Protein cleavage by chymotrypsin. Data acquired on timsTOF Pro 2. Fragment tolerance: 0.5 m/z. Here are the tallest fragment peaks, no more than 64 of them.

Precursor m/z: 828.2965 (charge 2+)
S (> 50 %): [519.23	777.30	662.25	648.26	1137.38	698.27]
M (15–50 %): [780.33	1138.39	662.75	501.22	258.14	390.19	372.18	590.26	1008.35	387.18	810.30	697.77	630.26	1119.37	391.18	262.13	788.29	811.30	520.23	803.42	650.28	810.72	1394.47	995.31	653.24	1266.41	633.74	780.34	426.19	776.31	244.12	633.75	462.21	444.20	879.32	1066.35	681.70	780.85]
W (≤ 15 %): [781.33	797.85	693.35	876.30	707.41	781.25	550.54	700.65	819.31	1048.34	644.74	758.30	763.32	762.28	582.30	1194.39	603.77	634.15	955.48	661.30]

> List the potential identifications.
1) TSDSAGEECDAAEGAEN (high, 99%)

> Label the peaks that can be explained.
244.12 is y2-H2O+, 262.13 is y2+, 372.18 is y4-H2O+, 390.19 is y4+, 391.18 is b4+, 444.20 is b5-H2O+, 462.21 is b5+, 501.22 is b6-H2O+, 519.23 is y5+ or b6+, 590.26 is y6+, 630.26 is b7-H2O+, 648.26 is b7+, 661.30 is y7+, 758.30 is y8-H2O+, 776.31 is y8+, 777.30 is b8+, 819.31 is precursor-H2O++, 879.32 is y9+, 995.31 is b10+, 1008.35 is y10+, 1048.34 is b11-H2O+, 1066.35 is b11+, 1119.37 is b12-H2O+ or y11-H2O+, 1137.38 is y11+, 1138.39 is y11+ isotope, 1194.39 is y12+, 1266.41 is b13+, 1394.47 is b15+

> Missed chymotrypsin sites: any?
No missed cleavages.

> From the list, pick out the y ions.
y2, y4, y6, y7, y8, y9, y10, y11 and y12.

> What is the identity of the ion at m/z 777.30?
The annotation at m/z 777.30 is b8+, which stands for the first 8 residues (TSDSAGEE), charge 1+.